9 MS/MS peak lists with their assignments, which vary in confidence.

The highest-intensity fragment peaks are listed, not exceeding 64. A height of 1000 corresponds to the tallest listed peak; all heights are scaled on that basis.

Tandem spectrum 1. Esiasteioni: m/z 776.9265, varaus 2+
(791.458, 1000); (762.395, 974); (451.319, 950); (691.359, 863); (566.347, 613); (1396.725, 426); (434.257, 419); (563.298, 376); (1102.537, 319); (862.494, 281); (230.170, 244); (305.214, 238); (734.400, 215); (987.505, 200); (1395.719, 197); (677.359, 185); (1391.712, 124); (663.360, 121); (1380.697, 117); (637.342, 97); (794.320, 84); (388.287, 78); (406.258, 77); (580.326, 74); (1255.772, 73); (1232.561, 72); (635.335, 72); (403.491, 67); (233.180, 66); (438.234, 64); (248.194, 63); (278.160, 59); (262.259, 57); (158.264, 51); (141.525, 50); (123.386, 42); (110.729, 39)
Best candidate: [TMTpro]-EEQAPQN[Deamidated]K[TMTpro]
Probability: 0.99
Modifications: a TMTpro tag on the N-terminus, deamidation on N7 and a TMTpro tag on K8; Precursor error: -0.3 ppm
Marked peaks:
451.319 → y1
566.347 → y2
791.458 → y4
862.494 → y5
434.257 → b1
563.298 → b2
691.359 → b3
762.395 → b4
987.505 → b6
1102.537 → b7
406.258 → a1
663.360 → a3
734.400 → a4
305.214 → whole tag

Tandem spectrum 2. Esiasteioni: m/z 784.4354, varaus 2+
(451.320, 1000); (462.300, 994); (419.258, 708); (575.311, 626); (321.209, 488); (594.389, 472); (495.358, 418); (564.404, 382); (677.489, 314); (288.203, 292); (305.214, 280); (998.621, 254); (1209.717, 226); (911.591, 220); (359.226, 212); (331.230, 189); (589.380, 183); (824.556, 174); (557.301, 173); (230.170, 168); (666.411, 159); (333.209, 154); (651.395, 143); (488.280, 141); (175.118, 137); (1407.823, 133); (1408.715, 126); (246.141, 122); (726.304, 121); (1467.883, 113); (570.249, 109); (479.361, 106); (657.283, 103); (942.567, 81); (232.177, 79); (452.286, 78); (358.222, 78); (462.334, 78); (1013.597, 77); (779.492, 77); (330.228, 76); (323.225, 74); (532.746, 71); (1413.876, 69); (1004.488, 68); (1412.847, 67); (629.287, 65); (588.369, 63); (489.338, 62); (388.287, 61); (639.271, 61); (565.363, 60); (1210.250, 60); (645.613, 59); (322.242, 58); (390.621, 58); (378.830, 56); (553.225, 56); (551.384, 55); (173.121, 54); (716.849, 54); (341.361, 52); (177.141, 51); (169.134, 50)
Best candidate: [+304.2071]-NC[+47.9847]SSFLIK[+304.2071]
Probability: 0.40
Not ruled out: none of these, probability 0.60
Marked peaks:
451.320 → y1
564.404 → y2
677.489 → y3
824.556 → y4
911.591 → y5
998.621 → y6
575.311 → y7²⁺
419.258 → b1
570.249 → b2
657.283 → b3
553.225 → b2-NH3
639.271 → b3-H2O
726.304 → b4-H2O
629.287 → a3
305.214 → whole tag

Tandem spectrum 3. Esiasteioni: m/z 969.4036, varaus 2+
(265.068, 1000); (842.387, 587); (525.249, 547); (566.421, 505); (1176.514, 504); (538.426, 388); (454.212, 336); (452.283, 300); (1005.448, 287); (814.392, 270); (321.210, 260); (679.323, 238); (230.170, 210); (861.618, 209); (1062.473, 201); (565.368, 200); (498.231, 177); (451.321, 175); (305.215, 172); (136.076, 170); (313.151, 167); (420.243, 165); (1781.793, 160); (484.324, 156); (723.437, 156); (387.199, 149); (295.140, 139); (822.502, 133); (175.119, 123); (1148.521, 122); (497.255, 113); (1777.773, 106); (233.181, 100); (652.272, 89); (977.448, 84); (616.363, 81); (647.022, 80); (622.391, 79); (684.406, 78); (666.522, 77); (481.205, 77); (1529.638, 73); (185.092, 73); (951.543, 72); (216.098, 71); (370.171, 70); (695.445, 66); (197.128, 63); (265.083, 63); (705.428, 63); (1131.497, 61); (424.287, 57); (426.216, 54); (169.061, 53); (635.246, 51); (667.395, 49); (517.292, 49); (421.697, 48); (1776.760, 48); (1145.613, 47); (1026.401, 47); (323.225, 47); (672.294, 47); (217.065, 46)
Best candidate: [+304.2071]-C[+45.9877]APGYYGNPSQGQPC[+45.9877]
Probability: 0.85
Not ruled out: none of these, probability 0.15
Marked peaks:
265.068 → y2
454.212 → b1
525.249 → b2
679.323 → b4
842.387 → b5
1005.448 → b6
1062.473 → b7
1176.514 → b8
426.216 → a1
497.255 → a2
814.392 → a5
1148.521 → a8
295.140 → internal-PSQ-H2O
313.151 → internal-PSQ
370.171 → internal-PSQG
481.205 → internal-PGYY
498.231 → internal-PSQGQ
652.272 → internal-PGYYGN
136.076 → immonium Y
305.215 → whole tag

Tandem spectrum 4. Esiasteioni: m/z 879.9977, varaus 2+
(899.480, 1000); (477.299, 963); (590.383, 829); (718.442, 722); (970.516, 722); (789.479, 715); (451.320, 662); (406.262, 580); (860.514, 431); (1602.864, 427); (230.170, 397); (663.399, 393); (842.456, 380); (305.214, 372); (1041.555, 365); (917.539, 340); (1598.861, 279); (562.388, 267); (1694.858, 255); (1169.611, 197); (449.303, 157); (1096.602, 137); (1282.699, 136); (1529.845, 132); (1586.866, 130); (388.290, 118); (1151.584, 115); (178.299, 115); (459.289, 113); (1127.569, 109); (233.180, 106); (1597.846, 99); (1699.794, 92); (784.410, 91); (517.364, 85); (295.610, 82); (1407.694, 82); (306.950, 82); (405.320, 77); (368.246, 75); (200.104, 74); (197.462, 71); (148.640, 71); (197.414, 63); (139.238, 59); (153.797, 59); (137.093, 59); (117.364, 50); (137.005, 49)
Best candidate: none found

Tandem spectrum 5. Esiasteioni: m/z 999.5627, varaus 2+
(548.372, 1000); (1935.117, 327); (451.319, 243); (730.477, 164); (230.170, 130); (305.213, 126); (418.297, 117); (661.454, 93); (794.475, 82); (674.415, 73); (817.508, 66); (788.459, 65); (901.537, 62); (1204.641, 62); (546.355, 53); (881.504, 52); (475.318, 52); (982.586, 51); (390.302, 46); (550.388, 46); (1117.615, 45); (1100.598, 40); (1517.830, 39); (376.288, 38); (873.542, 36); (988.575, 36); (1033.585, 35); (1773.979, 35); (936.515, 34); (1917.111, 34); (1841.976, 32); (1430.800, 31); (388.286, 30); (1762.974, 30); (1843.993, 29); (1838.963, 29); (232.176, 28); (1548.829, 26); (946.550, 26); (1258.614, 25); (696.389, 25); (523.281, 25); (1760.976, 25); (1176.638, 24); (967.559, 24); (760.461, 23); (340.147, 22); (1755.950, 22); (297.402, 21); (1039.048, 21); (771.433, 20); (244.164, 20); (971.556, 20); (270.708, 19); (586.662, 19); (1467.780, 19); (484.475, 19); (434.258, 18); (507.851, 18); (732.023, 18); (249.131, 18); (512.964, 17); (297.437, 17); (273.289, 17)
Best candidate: [TMTpro]-LGAQNLSESPM[Oxidation]VK[TMTpro]
Probability: 0.80
Not ruled out: [TMTpro]-LGAQNLSESP[Oxidation]MVK[TMTpro], probability 0.20
Localization is not certain.
Marked peaks (first sequence):
451.319 → y1
550.388 → y2
794.475 → y4
881.504 → y5
418.297 → b1
475.318 → b2
546.355 → b3
674.415 → b4
788.459 → b5
901.537 → b6
988.575 → b7
1117.615 → b8
1204.641 → b9
730.477 → y4-CH4SO
817.508 → y5-CH4SO
946.550 → y6-CH4SO
1033.585 → y7-CH4SO
771.433 → b5-NH3
390.302 → a1
760.461 → a5
873.542 → a6
967.559 → p-CH4SO²⁺
305.213 → whole tag

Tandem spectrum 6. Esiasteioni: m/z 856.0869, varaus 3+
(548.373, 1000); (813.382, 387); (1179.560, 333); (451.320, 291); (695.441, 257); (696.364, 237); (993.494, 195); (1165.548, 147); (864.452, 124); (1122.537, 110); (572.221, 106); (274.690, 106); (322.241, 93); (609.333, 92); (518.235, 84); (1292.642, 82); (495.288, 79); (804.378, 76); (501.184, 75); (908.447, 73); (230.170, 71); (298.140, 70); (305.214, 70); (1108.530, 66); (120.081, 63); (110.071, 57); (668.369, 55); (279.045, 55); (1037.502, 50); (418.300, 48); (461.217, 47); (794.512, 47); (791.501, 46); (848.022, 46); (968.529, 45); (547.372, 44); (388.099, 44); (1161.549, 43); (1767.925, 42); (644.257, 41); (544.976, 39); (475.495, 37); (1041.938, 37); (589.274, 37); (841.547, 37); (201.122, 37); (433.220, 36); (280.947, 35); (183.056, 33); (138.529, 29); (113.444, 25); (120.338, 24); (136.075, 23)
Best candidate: [+304.2071]-W[+3.9949]NSPAEEGLSDC[+45.9877]EVFPK[+304.2071]
Probability: 0.40
Not ruled out: none of these, probability 0.60
Marked peaks:
451.320 → y1
548.373 → y2
274.690 → y2²⁺
695.441 → y3
794.512 → y4
495.288 → b1
609.333 → b2
696.364 → b3
864.452 → b5
993.494 → b6
1122.537 → b7
1179.560 → b8
1292.642 → b9
1161.549 → b8-H2O
668.369 → a3
201.122 → internal-LS
279.045 → internal-C[+45.9877]E
298.140 → internal-PAE
120.081 → immonium F
305.214 → whole tag

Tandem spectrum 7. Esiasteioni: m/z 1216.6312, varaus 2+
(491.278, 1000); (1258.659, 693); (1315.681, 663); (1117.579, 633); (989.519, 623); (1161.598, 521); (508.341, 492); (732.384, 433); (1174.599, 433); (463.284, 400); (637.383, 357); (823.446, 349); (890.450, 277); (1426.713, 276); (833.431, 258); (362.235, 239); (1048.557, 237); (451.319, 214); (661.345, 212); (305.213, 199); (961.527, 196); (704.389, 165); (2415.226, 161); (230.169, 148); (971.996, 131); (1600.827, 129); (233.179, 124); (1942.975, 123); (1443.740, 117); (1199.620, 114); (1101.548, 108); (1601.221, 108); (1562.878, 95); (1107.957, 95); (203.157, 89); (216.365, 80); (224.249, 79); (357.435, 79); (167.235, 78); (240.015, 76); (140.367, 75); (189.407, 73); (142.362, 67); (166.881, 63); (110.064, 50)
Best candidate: [TMTpro]-GEP[Oxidation]GATGVQGPP[Oxidation]GPAGEEGK[TMTpro]
Probability: 0.70
Not ruled out: none of these, probability 0.30
Marked peaks:
451.319 → y1
508.341 → y2
637.383 → y3
823.446 → y5
1048.557 → y8
1161.598 → y9
1258.659 → y10
1315.681 → y11
1443.740 → y12
362.235 → b1
491.278 → b2
661.345 → b4
732.384 → b5
833.431 → b6
890.450 → b7
989.519 → b8
1117.579 → b9
1174.599 → b10
1426.713 → y12-NH3
463.284 → a2
704.389 → a5
961.527 → a8
305.213 → whole tag

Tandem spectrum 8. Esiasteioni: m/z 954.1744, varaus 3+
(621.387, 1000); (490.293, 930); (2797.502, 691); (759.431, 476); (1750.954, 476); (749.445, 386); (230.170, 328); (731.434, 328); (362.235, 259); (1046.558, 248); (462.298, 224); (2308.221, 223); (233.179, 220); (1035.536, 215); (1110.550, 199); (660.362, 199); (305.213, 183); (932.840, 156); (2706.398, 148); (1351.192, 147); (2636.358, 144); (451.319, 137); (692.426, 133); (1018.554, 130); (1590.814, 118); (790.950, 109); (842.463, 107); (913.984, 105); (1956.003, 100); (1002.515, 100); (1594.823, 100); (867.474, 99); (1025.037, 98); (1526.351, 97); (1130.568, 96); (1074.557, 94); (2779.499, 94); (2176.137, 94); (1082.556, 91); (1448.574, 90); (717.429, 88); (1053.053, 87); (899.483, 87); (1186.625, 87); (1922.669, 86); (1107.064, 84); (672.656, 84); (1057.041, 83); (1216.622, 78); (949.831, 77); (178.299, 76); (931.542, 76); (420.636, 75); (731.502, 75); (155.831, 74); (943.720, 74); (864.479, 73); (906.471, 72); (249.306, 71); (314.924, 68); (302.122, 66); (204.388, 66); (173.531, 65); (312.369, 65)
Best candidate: [TMTpro]-GQP[Oxidation]GVM[Oxidation]GFP[Oxidation]GP[Oxidation]K[TMTpro]GNDGAP[Oxidation]GK[TMTpro]
Probability: 0.75
Not ruled out: none of these, probability 0.25
Marked peaks:
451.319 → y1
621.387 → y3
692.426 → y4
749.445 → y5
864.479 → y6
1035.536 → y8
790.950 → y10²⁺
1750.954 → y12
362.235 → b1
490.293 → b2
660.362 → b4
759.431 → b5
906.471 → b6
1110.550 → b8
867.474 → y12-NH3²⁺
842.463 → b6-CH4SO
899.483 → b7-CH4SO
1046.558 → b8-CH4SO
1216.622 → b10-CH4SO
2176.137 → b17-CH4SO
462.298 → a2
731.434 → a5
1082.556 → a8
932.840 → p-CH4SO³⁺
305.213 → whole tag

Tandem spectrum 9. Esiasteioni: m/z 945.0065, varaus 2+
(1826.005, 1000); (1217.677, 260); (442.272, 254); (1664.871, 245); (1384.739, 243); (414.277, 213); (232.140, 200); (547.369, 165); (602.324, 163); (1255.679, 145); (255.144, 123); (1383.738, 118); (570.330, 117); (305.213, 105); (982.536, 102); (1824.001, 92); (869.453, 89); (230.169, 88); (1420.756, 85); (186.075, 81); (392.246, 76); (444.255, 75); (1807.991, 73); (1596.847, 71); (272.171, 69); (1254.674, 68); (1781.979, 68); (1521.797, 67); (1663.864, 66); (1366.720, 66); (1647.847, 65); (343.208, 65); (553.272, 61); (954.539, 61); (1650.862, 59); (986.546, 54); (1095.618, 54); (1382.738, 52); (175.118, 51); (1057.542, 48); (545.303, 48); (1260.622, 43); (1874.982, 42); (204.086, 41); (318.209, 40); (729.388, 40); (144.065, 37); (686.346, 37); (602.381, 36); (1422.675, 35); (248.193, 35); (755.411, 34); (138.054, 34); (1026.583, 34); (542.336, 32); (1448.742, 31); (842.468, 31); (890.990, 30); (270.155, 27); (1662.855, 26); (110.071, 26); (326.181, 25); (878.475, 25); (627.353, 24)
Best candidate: [TMTpro]-HQGQNLLTM[Oxidation]TTAPR with an M+1 precursor
Probability: 0.99
Modifications: a TMTpro tag on the N-terminus and oxidation on M9
Marked peaks:
175.118 → y1
272.171 → y2
343.208 → y3
444.255 → y4
545.303 → y5
442.272 → b1
570.330 → b2
627.353 → b3
755.411 → b4
869.453 → b5
982.536 → b6
1095.618 → b7
255.144 → y2-NH3
326.181 → y3-NH3
729.388 → y7-CH4SO
842.468 → y8-CH4SO
1254.674 → y12-CH4SO
1382.738 → y13-CH4SO
414.277 → a1
542.336 → a2
954.539 → a6
110.071 → immonium H
305.213 → whole tag
1255.679 → y12-CH4SO+i
1383.738 → y13-CH4SO+i

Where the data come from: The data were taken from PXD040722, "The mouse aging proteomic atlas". Species: Mus musculus. Proteolytic enzyme: trypsin. Instrument | Orbitrap Fusion Lumos.